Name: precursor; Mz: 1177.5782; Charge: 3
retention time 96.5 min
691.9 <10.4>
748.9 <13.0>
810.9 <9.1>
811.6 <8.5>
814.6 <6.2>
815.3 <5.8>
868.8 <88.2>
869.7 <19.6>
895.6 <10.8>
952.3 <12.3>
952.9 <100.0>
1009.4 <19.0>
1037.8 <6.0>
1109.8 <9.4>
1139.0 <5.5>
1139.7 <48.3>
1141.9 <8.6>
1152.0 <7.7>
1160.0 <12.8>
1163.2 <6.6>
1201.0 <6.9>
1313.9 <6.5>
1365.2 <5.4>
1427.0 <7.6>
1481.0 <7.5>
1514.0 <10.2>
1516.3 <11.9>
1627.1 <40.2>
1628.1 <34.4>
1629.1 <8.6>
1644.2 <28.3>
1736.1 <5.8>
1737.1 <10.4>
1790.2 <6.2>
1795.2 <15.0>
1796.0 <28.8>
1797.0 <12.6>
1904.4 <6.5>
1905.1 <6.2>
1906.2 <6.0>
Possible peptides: none found

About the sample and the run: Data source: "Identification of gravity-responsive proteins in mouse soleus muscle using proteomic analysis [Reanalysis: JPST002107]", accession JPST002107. Biological source: Mus musculus. Proteolysis: trypsin. Setup: LTQ Orbitrap Elite, CID. Fragment masses are of low resolution, good to about 0.5 m/z.